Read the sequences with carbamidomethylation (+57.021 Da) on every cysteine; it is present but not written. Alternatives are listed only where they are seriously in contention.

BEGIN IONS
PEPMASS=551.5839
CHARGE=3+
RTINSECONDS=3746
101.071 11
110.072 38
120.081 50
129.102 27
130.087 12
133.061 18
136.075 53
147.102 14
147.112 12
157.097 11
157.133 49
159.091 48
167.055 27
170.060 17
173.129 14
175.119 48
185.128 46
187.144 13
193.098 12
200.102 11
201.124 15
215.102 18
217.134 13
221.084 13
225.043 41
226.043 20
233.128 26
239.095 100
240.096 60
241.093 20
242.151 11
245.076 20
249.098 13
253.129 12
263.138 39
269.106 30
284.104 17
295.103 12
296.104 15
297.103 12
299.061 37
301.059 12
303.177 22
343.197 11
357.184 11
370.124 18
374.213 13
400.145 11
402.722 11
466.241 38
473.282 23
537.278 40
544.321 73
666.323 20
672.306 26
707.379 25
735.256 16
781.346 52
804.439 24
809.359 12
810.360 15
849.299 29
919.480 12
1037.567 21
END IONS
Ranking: {"MHMDGYNPYAVAQR": "99%"}
Modified residues: none
Chemical formula: C71H105N21O21S2
Precursor mass error: +3.8 ppm
Intensity explained: 28%
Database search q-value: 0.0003
Precursor neutral mass: 1651.730 Da
Order not fixed by the main ion series: M1-H2, D4-Y6
Peak annotations: imm Q = 101.071, imm H = 110.072, imm Y = 136.075, y1 = 175.119, internal AVA = 242.151, b2 = 269.106, y2 = 303.177, y3-NH3 = 357.184, y3 = 374.213, b3 = 400.145, y7++ = 402.722, y4 = 473.282, y5 = 544.321, y6 = 707.379, b6 = 735.256, y7 = 804.439, b7 = 849.299

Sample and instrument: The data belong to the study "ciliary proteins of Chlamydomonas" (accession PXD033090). The sample was prepared from Chlamydomonas reinhardtii. Conditions of this sample: strain: 21gr (CC-1690, mt+); genotype: wild type; material: cilia. The digestion used trypsin. Measured on Q Exactive HF (HCD).